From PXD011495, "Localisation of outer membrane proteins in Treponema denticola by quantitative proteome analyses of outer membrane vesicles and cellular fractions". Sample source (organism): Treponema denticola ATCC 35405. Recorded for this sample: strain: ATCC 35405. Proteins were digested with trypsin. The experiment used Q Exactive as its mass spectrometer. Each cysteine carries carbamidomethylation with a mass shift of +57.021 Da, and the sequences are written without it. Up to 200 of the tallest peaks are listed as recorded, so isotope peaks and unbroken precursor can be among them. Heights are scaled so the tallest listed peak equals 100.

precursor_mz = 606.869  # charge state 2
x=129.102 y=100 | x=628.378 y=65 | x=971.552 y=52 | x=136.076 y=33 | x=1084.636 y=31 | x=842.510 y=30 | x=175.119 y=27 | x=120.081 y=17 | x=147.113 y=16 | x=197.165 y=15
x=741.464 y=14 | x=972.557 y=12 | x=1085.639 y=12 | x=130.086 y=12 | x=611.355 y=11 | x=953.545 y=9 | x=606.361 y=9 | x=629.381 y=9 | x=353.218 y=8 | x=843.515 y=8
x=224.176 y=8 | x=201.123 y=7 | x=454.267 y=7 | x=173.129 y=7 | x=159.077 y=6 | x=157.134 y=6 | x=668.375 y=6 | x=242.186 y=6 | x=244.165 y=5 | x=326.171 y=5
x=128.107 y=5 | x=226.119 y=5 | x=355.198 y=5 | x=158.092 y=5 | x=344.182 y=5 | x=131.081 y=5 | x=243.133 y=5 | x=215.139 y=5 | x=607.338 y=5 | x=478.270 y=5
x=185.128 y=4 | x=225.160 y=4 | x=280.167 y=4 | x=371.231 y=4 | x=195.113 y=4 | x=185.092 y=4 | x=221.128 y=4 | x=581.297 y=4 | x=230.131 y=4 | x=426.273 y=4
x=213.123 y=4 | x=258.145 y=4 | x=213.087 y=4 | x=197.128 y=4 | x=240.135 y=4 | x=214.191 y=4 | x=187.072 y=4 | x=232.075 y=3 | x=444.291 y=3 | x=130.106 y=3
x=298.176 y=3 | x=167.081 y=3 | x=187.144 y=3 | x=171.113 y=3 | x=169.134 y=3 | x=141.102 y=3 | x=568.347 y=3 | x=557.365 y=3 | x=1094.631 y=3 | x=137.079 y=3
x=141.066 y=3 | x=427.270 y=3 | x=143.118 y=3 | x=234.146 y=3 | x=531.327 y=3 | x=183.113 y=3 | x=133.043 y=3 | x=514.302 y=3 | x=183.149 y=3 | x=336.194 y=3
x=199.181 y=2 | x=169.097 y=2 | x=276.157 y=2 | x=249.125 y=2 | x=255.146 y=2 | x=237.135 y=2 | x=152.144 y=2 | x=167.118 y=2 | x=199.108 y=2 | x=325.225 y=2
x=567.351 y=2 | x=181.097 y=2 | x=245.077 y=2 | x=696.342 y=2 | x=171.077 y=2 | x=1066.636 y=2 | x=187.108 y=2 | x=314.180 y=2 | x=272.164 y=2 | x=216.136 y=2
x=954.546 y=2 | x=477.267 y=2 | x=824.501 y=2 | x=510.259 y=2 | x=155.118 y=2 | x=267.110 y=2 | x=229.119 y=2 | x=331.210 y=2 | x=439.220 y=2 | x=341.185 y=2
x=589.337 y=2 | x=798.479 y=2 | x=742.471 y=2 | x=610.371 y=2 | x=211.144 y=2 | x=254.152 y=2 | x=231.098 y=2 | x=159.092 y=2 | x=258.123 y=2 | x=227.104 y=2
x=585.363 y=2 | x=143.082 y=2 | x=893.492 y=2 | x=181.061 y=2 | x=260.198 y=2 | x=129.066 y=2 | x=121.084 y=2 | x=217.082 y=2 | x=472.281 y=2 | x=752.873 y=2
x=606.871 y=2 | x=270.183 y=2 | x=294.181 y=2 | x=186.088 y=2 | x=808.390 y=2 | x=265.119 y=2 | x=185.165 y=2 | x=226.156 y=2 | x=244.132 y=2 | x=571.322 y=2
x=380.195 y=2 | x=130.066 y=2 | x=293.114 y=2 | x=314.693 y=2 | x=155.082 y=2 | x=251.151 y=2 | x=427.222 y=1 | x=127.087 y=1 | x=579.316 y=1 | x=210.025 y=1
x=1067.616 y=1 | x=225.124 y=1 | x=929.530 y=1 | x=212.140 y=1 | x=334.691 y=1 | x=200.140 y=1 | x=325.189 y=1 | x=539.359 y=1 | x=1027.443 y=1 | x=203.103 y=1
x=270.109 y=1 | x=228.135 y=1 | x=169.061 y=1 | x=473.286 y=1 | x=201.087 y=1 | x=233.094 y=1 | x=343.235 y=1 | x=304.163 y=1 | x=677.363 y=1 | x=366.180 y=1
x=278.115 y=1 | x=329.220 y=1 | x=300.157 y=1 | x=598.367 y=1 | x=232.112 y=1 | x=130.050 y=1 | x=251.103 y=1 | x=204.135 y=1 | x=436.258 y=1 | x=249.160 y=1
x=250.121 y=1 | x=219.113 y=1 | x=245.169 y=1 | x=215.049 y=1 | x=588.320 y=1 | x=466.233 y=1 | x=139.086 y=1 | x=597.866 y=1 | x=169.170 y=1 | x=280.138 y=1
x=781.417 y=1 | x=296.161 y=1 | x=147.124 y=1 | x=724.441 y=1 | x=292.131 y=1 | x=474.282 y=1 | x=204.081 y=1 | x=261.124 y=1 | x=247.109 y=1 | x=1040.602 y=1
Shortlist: {"KLETLPSLGVR": "secure, 99%"}
Mods: none; Calculated monoisotopic mass: 1211.7238 Da; Cleavages seen: 9 of 10; Protein's organism: Treponema denticola; Precursor neutral mass: 1211.723 Da; Stretches of unproven order: G9-V10
Annotation: 143.12 LG-CO internal, 158.09 y1-NH3, 167.08 PS-H2O internal, 171.11 LG internal, 173.13 SL-CO internal, 175.12 y1, 183.11 SL-H2O internal, 183.15 LP-CO internal, 185.09 PS internal, 187.14 TL-CO internal, 197.13 TL-H2O internal, 201.12 SL internal, 203.10 ET-CO internal, 211.14 LP internal, 213.09 ET-H2O internal, 214.19 a2, 215.14 TL internal, 224.18 b2-H2O, 225.12 LE-H2O internal, 225.16 b2-NH3, 231.10 ET internal, 240.14 SLG-H2O internal, 242.19 b2, 243.13 LE internal, 258.15 SLG internal, 270.18 LGV internal, 280.17 LPS-H2O internal, 298.18 LPS internal, 314.18 y3-NH3, 314.69 y6++, 326.17 LET-H2O internal, 331.21 y3, 343.24 a3, 344.18 LET internal, 353.22 b3-H2O, 355.20 PSLG internal, 371.23 b3, 427.27 y4-NH3, 444.29 y4, 454.27 b4-H2O, 472.28 b4, 473.29 b4 13C, 514.30 y5-NH3, 531.33 y5, 557.37 a5, 567.35 b5-H2O, 585.36 b5, 597.87 precursor-H2O++, 598.37 precursor-H2O++ 13C, 606.87 precursor++, 610.37 y6-H2O, 611.36 y6-NH3, 628.38 y6, 629.38 y6 13C, 724.44 y7-NH3, 741.46 y7, 742.47 y7 13C, 824.50 y8-H2O, 842.51 y8, 843.52 y8 13C, 953.55 y9-H2O, 954.55 y9-H2O 13C, 971.55 y9, 972.56 y9 13C, 1067.62 y10-NH3, 1084.64 y10, 1085.64 y10 13C